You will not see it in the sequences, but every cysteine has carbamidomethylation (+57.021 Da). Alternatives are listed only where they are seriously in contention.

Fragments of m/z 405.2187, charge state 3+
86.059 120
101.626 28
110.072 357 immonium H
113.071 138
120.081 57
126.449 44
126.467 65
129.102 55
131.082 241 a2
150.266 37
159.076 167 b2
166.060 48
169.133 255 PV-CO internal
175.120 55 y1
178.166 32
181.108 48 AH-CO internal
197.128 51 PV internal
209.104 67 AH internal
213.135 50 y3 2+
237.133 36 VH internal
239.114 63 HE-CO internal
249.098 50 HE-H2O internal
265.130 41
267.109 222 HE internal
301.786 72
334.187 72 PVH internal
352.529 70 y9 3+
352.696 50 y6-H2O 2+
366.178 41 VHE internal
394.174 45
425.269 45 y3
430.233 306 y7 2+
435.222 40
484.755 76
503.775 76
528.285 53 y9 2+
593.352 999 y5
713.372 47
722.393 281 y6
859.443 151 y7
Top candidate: GTPVHEPAHLR
Confidence: 0.99
Calculated mass: 1212.6364 Da
Error: -1.7 ppm
Explained intensity: 78%
Bonds covered: 6 of 10
Protein: Glutathione S-transferase kappa (SMACR_02362, A0A8S8ZX86)
Residues: 134-144
Species: Sordaria macrospora
Termini: one end was not made by the enzyme
Order taken from the database: G1-T2, P3-V4, P7-A8, H9-L10

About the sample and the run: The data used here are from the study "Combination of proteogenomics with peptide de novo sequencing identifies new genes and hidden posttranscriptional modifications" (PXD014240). Source organism: Sordaria macrospora. Conditions of this sample: strain: R19027 (wild type); genotype: wild type; genome: PRJNA391581; material: mycelium; time: 7 days; medium: BMM liquid medium; method: trypsin digestion, pH 8. Enzyme: trypsin.